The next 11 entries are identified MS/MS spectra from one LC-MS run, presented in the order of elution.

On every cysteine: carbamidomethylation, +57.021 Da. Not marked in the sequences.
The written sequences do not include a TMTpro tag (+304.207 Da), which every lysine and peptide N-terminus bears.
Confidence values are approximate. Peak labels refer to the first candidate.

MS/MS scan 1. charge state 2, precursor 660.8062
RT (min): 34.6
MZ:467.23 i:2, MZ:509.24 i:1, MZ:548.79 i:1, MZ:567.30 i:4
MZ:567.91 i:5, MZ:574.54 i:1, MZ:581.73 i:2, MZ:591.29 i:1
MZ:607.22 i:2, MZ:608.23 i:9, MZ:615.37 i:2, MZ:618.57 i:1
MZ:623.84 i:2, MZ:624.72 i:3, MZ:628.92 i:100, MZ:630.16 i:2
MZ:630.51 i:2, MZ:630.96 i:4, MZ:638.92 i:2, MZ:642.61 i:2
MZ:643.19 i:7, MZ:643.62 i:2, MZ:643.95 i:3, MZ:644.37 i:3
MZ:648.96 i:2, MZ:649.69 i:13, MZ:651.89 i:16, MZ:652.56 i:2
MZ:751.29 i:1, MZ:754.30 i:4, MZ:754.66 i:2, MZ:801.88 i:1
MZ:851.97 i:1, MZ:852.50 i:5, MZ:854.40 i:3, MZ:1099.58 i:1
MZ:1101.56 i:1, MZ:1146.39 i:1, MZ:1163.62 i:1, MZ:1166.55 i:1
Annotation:
467.23	y3 +YER
754.30	y6 +SAE
567.30	b2 +M(ox)D
854.40	b5 +SAE
651.89	p-H2O²⁺
Possible sequences:
#1 M(ox)DSAEYER: fairly high, 90%
Molecular formula: C48[13C]7H86N12[15N]2O21S | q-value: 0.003 | Order taken from the database: M1-D2, S3-E5, Y6-R8

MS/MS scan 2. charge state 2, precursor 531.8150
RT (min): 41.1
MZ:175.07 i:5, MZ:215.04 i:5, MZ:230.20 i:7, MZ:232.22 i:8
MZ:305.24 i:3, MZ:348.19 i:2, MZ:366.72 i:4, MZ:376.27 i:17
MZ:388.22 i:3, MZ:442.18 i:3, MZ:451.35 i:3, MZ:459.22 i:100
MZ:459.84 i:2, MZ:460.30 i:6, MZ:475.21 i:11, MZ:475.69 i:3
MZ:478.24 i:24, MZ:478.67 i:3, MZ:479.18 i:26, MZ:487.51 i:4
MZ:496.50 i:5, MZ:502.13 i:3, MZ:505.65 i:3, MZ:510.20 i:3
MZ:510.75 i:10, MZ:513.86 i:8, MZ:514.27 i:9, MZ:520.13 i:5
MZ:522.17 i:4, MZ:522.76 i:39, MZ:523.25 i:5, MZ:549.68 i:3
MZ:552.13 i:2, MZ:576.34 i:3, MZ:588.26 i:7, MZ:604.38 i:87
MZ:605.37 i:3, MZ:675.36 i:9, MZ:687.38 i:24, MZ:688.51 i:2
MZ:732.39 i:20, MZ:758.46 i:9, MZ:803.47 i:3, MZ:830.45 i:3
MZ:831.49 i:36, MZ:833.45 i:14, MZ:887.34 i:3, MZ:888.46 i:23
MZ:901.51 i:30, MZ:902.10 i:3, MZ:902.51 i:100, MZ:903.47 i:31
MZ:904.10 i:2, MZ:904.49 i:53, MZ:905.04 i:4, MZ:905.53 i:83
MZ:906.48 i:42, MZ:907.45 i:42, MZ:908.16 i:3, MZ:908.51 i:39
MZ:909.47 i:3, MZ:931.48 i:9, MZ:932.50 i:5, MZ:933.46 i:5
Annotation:
175.07	y1 +R
232.22	y2 +G
388.22	y4 +GV
459.22	y5 +A
230.20	y5²⁺
588.26	y6 +E
687.38	y7 +V
376.27	b1 +A
475.21	b2 +V
604.38	b3 +E
675.36	b4 +A
732.39	b5 +G
831.49	b6 +V
888.46	b7 +G
215.04	y2-NH3
442.18	y5-NH3
348.19	a1
576.34	a3
803.47	a6
522.76	p-H2O²⁺
605.37	b3+i
688.51	y7+i
Possible sequences:
#1 AVEAGVGR: high, 99%
Molecular formula: C39[13C]7H80N12[15N]2O14 | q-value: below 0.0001 | Order taken from the database: none

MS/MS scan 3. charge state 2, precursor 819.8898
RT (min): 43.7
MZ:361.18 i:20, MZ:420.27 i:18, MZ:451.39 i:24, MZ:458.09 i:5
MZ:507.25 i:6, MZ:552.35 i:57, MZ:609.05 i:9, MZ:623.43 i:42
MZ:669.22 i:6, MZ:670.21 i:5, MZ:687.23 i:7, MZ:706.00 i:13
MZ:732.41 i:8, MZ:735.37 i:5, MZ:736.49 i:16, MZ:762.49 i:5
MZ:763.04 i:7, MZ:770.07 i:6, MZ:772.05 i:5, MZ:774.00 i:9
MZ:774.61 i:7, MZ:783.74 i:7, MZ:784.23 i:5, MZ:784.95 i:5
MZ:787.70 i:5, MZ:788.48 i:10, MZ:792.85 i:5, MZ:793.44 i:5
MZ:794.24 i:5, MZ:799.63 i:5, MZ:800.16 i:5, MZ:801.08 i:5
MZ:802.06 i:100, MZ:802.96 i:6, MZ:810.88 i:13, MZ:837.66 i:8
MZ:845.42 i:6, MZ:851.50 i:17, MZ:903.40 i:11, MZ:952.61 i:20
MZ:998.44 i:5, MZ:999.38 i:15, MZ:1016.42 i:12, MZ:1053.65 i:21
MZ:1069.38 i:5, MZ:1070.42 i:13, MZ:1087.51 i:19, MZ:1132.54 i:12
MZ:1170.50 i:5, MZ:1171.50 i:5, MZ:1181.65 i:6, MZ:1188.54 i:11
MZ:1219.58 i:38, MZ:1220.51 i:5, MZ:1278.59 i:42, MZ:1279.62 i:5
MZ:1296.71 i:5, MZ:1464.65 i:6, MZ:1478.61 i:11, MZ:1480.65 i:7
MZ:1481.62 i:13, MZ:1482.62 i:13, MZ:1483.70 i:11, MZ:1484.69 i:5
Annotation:
361.18	y3 +GER
1132.54	y11
1219.58	y12 +S
420.27	b1 +D
507.25	b2 +S
732.41	b5 +PGA
845.42	b6 +I
1278.59	b10
1464.65	b12 +GE
810.88	p-H2O²⁺
1220.51	y12+i
1279.62	b10+i
Possible sequences:
#1 DSPGAICSADGER: high, 99%
Molecular formula: C59[13C]7H108N18[15N]2O26S | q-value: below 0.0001 | Order taken from the database: P3-A5, C7-D10, G11-E12

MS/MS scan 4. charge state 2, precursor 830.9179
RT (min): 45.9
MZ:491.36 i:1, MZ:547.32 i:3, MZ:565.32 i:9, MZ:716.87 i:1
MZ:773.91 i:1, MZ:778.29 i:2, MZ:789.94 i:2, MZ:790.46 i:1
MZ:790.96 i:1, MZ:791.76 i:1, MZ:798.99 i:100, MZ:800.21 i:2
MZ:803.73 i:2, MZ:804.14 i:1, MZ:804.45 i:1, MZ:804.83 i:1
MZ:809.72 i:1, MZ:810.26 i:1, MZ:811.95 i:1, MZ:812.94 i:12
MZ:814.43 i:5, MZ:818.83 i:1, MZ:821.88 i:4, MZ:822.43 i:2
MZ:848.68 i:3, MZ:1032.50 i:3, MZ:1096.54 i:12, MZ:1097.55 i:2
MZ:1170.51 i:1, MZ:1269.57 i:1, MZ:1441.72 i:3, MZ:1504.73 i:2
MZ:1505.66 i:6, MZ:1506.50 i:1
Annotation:
565.32	y5
1096.54	b8
547.32	y5-H2O
821.88	p-H2O²⁺
1097.55	b8+i
Possible sequences:
#1 SVAM(ox)NSADGAYVR: fairly high, 90%
Molecular formula: C63[13C]7H114N18[15N]2O24S | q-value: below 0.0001 | Order taken from the database: S1-D8, G9-R13

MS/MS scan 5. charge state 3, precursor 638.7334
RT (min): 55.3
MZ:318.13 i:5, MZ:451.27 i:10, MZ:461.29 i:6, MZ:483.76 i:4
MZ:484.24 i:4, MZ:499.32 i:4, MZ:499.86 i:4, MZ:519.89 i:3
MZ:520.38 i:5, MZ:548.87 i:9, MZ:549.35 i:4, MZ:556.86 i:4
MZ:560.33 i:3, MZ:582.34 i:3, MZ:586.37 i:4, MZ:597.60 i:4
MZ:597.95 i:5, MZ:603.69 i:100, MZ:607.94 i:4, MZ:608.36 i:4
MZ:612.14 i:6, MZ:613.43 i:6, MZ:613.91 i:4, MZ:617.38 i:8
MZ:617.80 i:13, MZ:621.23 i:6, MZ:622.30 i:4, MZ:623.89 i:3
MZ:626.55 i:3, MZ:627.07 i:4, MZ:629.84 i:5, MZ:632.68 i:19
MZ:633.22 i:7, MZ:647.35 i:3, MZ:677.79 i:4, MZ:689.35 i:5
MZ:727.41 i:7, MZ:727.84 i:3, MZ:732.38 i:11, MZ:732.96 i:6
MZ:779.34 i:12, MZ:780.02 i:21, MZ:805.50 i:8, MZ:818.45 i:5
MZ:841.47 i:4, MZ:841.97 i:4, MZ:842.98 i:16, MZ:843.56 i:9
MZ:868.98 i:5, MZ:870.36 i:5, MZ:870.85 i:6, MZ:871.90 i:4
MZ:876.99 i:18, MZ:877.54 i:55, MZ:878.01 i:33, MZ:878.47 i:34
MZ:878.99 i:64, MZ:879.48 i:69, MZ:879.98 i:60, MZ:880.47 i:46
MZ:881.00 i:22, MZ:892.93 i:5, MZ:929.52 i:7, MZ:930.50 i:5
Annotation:
451.27	y1 +K
548.87	y4²⁺ +VNK
613.43	y5²⁺ +E
461.29	b2 +GV
560.33	b3 +V
689.35	b4 +E
818.45	b5 +E
732.38	b8²⁺ +VNK
Possible sequences:
#1 GVVEEVNKK: fairly high, 90%
Molecular formula: C67[13C]21H151N15[15N]6O24 | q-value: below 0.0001 | Order taken from the database: G1-V2, V6-K8

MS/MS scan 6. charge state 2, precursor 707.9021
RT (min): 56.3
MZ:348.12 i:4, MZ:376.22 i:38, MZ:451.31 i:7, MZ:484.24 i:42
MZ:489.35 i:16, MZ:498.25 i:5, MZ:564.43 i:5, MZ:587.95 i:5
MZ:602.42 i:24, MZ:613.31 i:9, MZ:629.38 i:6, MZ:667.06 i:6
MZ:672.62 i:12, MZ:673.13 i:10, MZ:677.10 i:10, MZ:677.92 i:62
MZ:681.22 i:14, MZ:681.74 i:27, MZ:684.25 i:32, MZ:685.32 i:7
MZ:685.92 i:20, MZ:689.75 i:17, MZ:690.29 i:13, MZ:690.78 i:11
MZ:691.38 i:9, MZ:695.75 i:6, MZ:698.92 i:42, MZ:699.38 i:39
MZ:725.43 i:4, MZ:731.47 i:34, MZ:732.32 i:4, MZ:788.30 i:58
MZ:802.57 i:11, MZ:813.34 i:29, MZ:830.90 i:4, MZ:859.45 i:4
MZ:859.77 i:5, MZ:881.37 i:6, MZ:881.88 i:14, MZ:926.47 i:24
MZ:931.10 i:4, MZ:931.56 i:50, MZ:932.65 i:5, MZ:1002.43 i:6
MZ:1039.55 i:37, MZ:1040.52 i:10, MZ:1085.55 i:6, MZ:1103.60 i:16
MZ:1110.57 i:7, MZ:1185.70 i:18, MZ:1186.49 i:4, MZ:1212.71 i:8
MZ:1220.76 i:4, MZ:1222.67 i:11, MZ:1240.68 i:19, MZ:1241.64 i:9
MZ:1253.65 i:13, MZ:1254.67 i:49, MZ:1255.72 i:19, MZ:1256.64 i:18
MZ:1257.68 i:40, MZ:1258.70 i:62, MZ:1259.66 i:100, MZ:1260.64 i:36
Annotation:
484.24	y4
613.31	y5 +E
684.25	y6 +A
813.34	y7 +E
926.47	y8 +L
1039.55	y9 +L
376.22	b1 +A
489.35	b2 +L
602.42	b3 +L
731.47	b4 +E
802.57	b5 +A
931.56	b6 +E
1002.43	b7 +A
1103.60	b8 +T
1240.68	b9 +H
1085.55	b8-H2O
1222.67	b9-H2O
348.12	a1
1212.71	a9
698.92	p-H2O²⁺
685.32	y6+i
732.32	b4+i
932.65	b6+i
1040.52	y9+i
1241.64	b9+i
Possible sequences:
#1 ALLEAEATHR: high, 99%
Molecular formula: C55[13C]7H104N16[15N]2O19 | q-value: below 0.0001 | Order taken from the database: none

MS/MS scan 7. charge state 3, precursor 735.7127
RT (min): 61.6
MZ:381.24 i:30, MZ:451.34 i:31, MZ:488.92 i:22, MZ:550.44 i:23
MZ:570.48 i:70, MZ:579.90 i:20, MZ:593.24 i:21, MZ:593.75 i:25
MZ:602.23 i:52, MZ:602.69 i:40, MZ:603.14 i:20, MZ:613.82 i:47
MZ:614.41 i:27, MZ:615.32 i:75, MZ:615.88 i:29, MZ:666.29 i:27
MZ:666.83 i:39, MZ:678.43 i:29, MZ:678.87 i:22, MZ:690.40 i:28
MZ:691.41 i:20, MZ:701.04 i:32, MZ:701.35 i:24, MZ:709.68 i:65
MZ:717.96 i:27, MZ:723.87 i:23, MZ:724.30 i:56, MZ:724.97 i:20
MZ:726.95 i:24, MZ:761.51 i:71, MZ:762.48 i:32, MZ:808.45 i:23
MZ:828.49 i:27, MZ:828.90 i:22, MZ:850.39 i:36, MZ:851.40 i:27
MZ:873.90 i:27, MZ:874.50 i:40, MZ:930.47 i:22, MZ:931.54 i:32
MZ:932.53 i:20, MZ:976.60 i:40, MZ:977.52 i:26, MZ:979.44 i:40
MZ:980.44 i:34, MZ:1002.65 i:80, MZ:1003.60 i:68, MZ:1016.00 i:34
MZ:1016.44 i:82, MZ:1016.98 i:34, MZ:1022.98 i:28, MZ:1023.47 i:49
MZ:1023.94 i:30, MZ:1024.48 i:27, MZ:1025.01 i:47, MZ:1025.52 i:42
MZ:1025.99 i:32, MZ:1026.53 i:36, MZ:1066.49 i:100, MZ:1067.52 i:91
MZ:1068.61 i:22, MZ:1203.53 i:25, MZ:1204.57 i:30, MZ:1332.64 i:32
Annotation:
850.39	y8
979.44	y9 +E
1066.49	y10 +S
1203.53	y11 +H
602.23	y11²⁺
666.29	y13²⁺ +GA
690.40	b4
761.51	b5 +A
381.24	b5²⁺
874.50	b6 +I
931.54	b7 +G
1002.65	b8 +A
570.48	b9²⁺ +H
613.82	b10²⁺ +S
678.43	b11²⁺ +E
873.90	b15²⁺
930.47	b16²⁺ +I
1016.44	b18²⁺ +GD
593.24	y11-H2O²⁺
762.48	b5+i
932.53	b7+i
Possible sequences:
#1 TGLNAIGAHSETSAMIGDR: high, 99%
Molecular formula: C85[13C]7H154N26[15N]2O32S | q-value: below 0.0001 | Order taken from the database: T1-N4, T12-M15, G17-D18

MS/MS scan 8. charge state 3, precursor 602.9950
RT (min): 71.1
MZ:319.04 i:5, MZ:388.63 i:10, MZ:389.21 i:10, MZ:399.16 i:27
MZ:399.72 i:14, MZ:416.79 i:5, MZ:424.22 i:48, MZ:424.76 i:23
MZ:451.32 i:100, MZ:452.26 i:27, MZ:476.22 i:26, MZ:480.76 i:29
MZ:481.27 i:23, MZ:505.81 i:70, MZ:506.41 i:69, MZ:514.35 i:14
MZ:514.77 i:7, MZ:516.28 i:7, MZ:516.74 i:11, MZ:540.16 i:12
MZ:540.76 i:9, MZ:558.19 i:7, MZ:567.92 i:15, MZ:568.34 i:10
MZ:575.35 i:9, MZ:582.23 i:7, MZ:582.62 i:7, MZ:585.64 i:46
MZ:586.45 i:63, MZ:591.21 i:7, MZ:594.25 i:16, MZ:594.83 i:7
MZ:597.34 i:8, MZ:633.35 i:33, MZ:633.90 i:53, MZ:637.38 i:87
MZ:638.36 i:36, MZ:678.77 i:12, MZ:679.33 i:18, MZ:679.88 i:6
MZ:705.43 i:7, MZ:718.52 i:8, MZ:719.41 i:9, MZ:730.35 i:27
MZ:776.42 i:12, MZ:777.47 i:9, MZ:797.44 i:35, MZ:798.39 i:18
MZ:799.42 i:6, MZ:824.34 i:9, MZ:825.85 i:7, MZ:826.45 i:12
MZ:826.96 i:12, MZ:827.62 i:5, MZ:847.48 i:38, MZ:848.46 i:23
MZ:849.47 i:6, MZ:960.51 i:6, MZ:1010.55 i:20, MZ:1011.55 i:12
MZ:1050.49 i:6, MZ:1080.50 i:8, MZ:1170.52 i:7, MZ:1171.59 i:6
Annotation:
451.32	y1 +K
637.38	y2 +W
797.44	y3 +C
399.16	y3²⁺
960.51	y4 +Y
480.76	y4²⁺
516.74	y5²⁺ +A
705.43	b4
776.42	b5 +A
389.21	b5²⁺
847.48	b6 +A
424.22	b6²⁺
1010.55	b7 +Y
505.81	b7²⁺
1170.52	b8 +C
585.64	b8²⁺
679.33	b9²⁺ +W
452.26	y1+i
638.36	y2+i
798.39	y3+i
848.46	b6+i
1011.55	b7+i
1171.59	b8+i
Possible sequences:
#1 TAEVAAYCWK: high, 99%
Molecular formula: C70[13C]14H129N15[15N]4O22S | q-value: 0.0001 | Order taken from the database: T1-V4

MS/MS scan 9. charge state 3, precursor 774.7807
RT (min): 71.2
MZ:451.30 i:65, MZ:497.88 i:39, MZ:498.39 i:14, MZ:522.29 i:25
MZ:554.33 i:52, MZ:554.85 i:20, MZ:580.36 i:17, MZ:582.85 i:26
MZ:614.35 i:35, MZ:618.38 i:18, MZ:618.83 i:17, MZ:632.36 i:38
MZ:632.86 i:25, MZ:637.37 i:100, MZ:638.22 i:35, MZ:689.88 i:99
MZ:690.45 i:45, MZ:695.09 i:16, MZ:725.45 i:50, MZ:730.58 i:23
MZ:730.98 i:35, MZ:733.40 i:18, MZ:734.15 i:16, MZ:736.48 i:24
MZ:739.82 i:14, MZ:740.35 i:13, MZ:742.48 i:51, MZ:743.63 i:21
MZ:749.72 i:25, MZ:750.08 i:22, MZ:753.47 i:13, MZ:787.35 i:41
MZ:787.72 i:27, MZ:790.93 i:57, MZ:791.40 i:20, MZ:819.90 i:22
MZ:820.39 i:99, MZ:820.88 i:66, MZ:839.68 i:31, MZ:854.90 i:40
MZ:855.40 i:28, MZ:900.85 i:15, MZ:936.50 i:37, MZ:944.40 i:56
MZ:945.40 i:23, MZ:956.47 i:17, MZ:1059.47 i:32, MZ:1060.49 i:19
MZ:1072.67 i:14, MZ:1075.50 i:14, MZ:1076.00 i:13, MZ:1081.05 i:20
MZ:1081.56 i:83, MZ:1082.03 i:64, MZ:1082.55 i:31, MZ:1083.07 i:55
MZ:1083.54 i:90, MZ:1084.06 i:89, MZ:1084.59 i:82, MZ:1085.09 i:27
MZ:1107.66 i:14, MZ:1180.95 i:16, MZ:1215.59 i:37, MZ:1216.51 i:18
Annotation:
451.30	y1 +K
614.35	y2 +Y
742.48	y3 +Q
944.40	y5 +SD
1059.47	y6 +D
1215.59	y8 +GV
497.88	b3²⁺ +KWA
1107.66	b4 +I
554.33	b4²⁺
582.85	b5²⁺ +G
632.36	b6²⁺ +V
689.88	b7²⁺ +D
733.40	b8²⁺ +S
790.93	b9²⁺ +D
854.90	b10²⁺ +Q
936.50	b11²⁺ +Y
743.63	y3+i
945.40	y5+i
1060.49	y6+i
1216.51	y8+i
Possible sequences:
#1 KWAIGVDSDQYK: high, 99%
Molecular formula: C88[13C]21H171N19[15N]6O29 | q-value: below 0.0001 | Order taken from the database: K1-A3

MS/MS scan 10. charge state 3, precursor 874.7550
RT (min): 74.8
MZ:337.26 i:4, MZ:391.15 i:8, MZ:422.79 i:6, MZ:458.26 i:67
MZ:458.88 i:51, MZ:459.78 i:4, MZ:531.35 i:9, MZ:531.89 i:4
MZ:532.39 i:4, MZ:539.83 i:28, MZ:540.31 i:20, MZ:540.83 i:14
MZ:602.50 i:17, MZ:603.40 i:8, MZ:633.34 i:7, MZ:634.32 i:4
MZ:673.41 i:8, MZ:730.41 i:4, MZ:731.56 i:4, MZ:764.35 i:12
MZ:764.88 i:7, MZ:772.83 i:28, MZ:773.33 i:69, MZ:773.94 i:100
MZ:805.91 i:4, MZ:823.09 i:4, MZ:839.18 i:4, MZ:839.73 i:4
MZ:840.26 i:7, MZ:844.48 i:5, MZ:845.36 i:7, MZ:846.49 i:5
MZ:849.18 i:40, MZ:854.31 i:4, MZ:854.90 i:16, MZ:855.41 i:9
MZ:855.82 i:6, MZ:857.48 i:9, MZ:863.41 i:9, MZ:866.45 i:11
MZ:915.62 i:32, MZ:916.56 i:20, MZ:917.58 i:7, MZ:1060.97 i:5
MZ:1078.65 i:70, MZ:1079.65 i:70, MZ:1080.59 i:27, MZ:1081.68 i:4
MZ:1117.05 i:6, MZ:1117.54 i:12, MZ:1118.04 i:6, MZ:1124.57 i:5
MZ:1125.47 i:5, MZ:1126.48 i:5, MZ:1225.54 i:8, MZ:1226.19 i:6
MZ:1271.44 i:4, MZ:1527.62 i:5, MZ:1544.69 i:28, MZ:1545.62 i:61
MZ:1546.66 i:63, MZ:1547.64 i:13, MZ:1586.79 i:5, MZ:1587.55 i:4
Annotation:
391.15	y3 +DTR
633.34	y5 +EL
863.41	y7 +TE
1124.57	y9 +CT
1544.69	y12 +PCY
772.83	y12²⁺
854.31	y13²⁺ +Y
531.35	b2 +LI
602.50	b3 +A
673.41	b4 +A
730.41	b5 +G
844.48	b6 +N
915.62	b7 +A
458.26	b7²⁺
1078.65	b8 +Y
539.83	b8²⁺
1527.62	y12-NH3
603.40	b3+i
916.56	b7+i
Possible sequences:
#1 LIAAGNAYPCYCTTEELDTR: high, 99%
Molecular formula: C106[13C]7H177N27[15N]2O38S2 | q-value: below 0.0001 | Order taken from the database: L1-I2, P9-Y11, C12-T13, T14-E15, E16-L17, D18-R20

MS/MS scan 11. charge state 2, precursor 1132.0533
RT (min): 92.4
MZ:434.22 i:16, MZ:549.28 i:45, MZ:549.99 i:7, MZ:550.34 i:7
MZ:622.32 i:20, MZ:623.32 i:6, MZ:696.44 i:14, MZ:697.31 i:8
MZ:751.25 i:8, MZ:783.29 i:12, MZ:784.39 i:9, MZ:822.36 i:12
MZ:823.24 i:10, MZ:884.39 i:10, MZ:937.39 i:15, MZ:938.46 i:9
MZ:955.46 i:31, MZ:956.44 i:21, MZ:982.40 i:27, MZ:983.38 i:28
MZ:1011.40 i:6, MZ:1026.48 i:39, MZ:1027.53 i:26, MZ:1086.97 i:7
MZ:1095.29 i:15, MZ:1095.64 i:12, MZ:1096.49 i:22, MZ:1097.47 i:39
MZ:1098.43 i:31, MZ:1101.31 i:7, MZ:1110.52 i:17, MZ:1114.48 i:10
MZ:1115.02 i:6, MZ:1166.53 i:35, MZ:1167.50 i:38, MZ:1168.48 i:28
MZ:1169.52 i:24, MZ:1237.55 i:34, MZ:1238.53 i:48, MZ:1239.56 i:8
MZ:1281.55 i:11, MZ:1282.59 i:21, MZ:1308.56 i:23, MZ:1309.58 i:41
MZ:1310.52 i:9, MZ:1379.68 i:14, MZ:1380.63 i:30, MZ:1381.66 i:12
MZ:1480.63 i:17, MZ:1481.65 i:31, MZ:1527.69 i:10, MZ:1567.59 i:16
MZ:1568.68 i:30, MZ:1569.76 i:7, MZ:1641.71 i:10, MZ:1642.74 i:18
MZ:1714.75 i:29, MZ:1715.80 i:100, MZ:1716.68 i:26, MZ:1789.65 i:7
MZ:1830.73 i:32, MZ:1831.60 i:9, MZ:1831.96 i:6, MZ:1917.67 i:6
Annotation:
622.32	y6
751.25	y7 +E
822.36	y8 +A
982.40	y9 +C
1095.64	y10 +L
1166.53	y11 +A
1237.55	y12 +A
1308.56	y13 +A
1379.68	y14 +A
1480.63	y15 +T
1567.59	y16 +S
1714.75	y17 +F
434.22	b1 +E
549.28	b2 +D
696.44	b3 +F
783.29	b4 +S
884.39	b5 +T
955.46	b6 +A
1026.48	b7 +A
1097.47	b8 +A
1281.55	b10 +AL
1641.71	b13 +CAE
937.39	b6-H2O
623.32	y6+i
697.31	b3+i
938.46	b6-H2O+i
956.44	b6+i
1027.53	b7+i
1098.43	b8+i
Possible sequences:
#1 EDFSTAAAALCAEFGATAR: high, 99%
Molecular formula: C91[13C]7H152N24[15N]2O33S | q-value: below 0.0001 | Order taken from the database: F14-R19

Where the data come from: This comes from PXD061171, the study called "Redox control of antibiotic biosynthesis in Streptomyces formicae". Origin (species): Streptomyces formicae. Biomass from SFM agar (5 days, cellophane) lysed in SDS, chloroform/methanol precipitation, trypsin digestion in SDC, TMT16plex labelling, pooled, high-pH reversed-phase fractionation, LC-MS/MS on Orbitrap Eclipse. Enzymatic digestion was performed using trypsin. How were the spectra acquired? On Orbitrap Eclipse, using CID. Expect fragment mass errors of up to 0.5 m/z.